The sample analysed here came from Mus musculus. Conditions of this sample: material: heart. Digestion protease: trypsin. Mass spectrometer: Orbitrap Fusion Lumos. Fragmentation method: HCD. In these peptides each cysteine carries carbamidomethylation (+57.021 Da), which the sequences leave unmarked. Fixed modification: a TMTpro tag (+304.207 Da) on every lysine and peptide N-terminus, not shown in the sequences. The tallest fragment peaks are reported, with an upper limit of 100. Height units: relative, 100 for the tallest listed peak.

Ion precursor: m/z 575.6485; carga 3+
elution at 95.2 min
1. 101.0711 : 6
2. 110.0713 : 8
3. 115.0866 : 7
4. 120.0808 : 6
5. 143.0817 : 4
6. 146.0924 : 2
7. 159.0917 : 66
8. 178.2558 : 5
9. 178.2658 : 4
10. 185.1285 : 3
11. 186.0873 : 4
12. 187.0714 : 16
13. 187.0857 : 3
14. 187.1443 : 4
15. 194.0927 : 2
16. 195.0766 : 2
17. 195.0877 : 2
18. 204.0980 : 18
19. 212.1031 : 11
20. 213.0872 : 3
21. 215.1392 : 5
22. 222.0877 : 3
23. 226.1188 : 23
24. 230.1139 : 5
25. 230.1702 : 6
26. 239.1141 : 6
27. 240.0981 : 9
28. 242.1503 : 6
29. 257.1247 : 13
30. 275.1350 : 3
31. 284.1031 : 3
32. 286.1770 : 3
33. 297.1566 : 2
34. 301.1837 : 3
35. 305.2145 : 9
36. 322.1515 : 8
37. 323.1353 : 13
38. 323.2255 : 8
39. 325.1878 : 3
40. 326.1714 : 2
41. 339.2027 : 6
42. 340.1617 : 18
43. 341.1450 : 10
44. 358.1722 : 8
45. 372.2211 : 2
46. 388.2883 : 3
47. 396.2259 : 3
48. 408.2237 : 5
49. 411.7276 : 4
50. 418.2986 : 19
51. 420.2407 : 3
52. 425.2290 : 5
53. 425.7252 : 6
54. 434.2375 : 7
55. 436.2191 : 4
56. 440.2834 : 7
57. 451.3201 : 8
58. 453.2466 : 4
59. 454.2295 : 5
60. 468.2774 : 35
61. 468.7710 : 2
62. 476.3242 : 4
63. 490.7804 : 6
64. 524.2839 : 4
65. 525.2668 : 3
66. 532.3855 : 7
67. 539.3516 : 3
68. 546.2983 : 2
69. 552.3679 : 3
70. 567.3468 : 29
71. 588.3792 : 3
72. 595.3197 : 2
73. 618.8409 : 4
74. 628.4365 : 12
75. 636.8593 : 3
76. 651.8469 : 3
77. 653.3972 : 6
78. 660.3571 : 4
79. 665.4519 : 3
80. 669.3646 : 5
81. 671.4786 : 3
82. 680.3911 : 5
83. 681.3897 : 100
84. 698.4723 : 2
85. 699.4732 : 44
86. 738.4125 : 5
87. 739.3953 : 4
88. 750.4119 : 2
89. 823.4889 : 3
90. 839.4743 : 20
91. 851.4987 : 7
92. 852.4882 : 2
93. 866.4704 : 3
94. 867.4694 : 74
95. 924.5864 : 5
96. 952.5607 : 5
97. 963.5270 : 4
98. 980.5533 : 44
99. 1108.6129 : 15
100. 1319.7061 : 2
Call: YVNWIQQTIAAN
Chance of being right: 99%
PTMs: only the fixed ones
Error: +1.1 ppm
Matched intensity: 59%
Cleavages seen: 8 of 11
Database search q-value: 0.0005
Measured neutral mass: 1723.924 Da
Residues whose order the peaks leave open: Q7-I9, A11-N12
Fragment ions:
204.0980  y2+
275.1350  y3+
468.2774  b1+
567.3468  b2+
681.3897  b3+
867.4694  b4+
980.5533  b5+
1108.6129  b6+
186.0873  y2-H2O+
187.0714  y2-NH3+
257.1247  y3-H2O+
963.5270  b5-NH3+
1319.7061  b8-H2O+
440.2834  a1+
539.3516  a2+
653.3972  a3+
839.4743  a4+
952.5607  a5+
115.0866  internal AA-CO
143.0817  internal AA
185.1285  internal IA
187.1443  internal TI-CO
212.1031  internal QT-H2O
215.1392  internal TI
230.1139  internal QT
242.1503  internal IQ
286.1770  internal TIA
340.1617  internal QQT-H2O
358.1722  internal QQT
101.0711  Q immonium
159.0917  W immonium
305.2145  tag ion